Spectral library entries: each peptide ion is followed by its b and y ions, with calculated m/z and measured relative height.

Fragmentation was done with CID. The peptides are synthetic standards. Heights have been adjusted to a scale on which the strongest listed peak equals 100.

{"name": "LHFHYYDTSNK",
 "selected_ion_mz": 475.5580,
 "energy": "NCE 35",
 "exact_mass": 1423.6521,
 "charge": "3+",
 "ms2": [[147.113,3,"y1"],[225.121,1,"y4++"],[251.150,29,"b2"],[261.156,2,"y2"],[268.142,7,"b4++"],[282.635,1,"y5++"],[348.188,3,"y3"],[349.674,18,"b5++"],[364.167,1,"y6++"],[398.219,3,"b3"],[431.206,24,"b6++"],[445.698,20,"y7++"],[449.235,21,"y4"],[488.719,22,"b7++"],[514.228,5,"y8++"],[535.278,28,"b4"],[539.243,7,"b8++"],[564.262,36,"y5"],[582.759,4,"b9++"],[587.762,100,"y9++"],[639.781,10,"b10++"],[656.291,28,"y10++"],[698.341,7,"b5"],[727.326,23,"y6"],[861.404,1,"b6"],[890.389,14,"y7"],[976.431,1,"b7"],[1027.448,1,"y8"],[1077.479,1,"b8"],[1164.511,1,"b9"],[1174.516,1,"y9"]]}

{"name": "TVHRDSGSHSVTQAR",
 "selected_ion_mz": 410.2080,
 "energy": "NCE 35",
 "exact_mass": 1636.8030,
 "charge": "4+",
 "ms2": [[175.119,1,"y1"],[201.123,6,"b2"],[238.135,1,"y4++"],[246.156,1,"y2"],[247.645,1,"b4++"],[266.812,1,"y7+++"],[280.803,1,"b8+++"],[287.669,1,"y5++"],[305.159,2,"b5++"],[314.830,1,"y9+++"],[326.490,2,"b9+++"],[331.185,1,"y6++"],[338.182,1,"b3"],[343.841,1,"y10+++"],[348.675,1,"b6++"],[355.500,11,"b10+++"],[374.215,3,"y3"],[377.186,1,"b7++"],[388.523,7,"b11+++"],[399.714,4,"y7++"],[422.206,1,"b12+++"],[434.217,4,"y12+++"],[471.741,1,"y9++"],[475.262,17,"y4"],[479.903,100,"y13+++"],[489.231,5,"b9++"],[494.283,1,"b4"],[512.926,2,"y14+++"],[515.257,4,"y10++"],[532.747,4,"b10++"],[572.771,2,"y11++"],[574.331,2,"y5"],[582.281,1,"b11++"],[609.310,1,"b5"],[632.805,1,"b12++"],[661.363,2,"y6"],[696.834,1,"b13++"],[753.364,1,"b7"],[840.396,1,"b8"]]}

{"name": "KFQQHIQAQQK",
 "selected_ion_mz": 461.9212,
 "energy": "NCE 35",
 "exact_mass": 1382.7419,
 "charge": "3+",
 "ms2": [[147.113,3,"y1"],[275.171,3,"y2"],[276.171,4,"b2"],[301.666,2,"y5++"],[335.177,10,"b5++"],[358.208,18,"y6++"],[391.719,19,"b6++"],[403.230,3,"y3"],[404.229,3,"b3"],[426.738,14,"y7++"],[455.748,11,"b7++"],[474.267,15,"y4"],[491.267,10,"b8++"],[532.288,5,"b4"],[554.797,4,"y9++"],[555.296,16,"b9++"],[602.326,25,"y5"],[628.331,100,"y10++"],[669.347,21,"b5"],[715.410,7,"y6"],[782.431,4,"b6"],[852.469,1,"y7"],[980.527,2,"y8"],[981.526,1,"b8"],[1109.585,1,"b9"]]}

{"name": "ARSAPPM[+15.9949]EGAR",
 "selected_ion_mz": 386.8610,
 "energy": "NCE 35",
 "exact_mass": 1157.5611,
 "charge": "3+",
 "ms2": [[152.092,1,"y3++"],[158.092,1,"b3++"],[175.119,2,"y1"],[228.146,8,"b2"],[242.137,29,"b5++"],[246.156,4,"y2"],[290.131,1,"y5++"],[290.664,45,"b6++"],[303.178,29,"y3"],[315.178,7,"b3"],[338.658,10,"y6++"],[364.181,100,"b7++"],[386.215,2,"b4"],[387.184,1,"y7++"],[428.703,27,"b8++"],[432.220,70,"y4"],[457.213,4,"b9++"],[466.219,1,"y9++"],[483.267,10,"b5"],[492.732,2,"b10++"],[579.255,22,"y5"],[580.320,8,"b6"],[676.308,14,"y6"],[727.356,1,"b7"],[773.361,2,"y7"]]}

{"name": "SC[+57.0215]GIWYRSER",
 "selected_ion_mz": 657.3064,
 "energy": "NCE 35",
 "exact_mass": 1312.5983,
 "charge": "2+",
 "ms2": [[248.070,14,"b2"],[304.162,5,"y2"],[305.091,30,"b3"],[391.194,26,"y3"],[418.175,9,"b4"],[448.722,9,"y6++"],[505.264,8,"y7++"],[533.775,35,"y8++"],[547.295,7,"y4"],[570.251,7,"b9++"],[604.255,19,"b5"],[613.790,23,"y9++"],[710.358,8,"y5"],[767.318,4,"b6"],[896.437,10,"y6"],[923.419,17,"b7"],[1009.521,2,"y7"],[1010.451,9,"b8"],[1066.543,5,"y8"],[1139.494,100,"b9"]]}

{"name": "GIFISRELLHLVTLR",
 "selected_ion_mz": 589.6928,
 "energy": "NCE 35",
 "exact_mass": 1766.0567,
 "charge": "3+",
 "ms2": [[171.113,1,"b2"],[175.119,5,"y1"],[195.129,2,"y3++"],[288.203,4,"y2"],[301.205,2,"y5++"],[318.181,7,"b3"],[337.703,1,"b6++"],[369.735,33,"y6++"],[389.251,13,"y3"],[402.224,4,"b7++"],[426.277,7,"y7++"],[431.265,12,"b4"],[482.819,16,"y8++"],[488.319,59,"y4"],[515.308,18,"b9++"],[518.297,13,"b5"],[547.340,22,"y9++"],[583.838,51,"b10++"],[601.403,56,"y5"],[625.391,8,"y10++"],[640.380,47,"b11++"],[668.907,19,"y11++"],[674.398,12,"b6"],[689.914,21,"b12++"],[725.449,38,"y12++"],[738.462,21,"y6"],[740.438,30,"b13++"],[796.980,4,"b14++"],[798.983,100,"y13++"],[803.441,16,"b7"],[851.546,7,"y7"],[855.525,3,"y14++"],[916.525,13,"b8"],[964.630,1,"y8"],[1029.609,35,"b9"],[1093.673,1,"y9"],[1166.668,1,"b10"],[1279.752,1,"b11"],[1336.806,1,"y11"],[1378.821,1,"b12"],[1449.890,1,"y12"]]}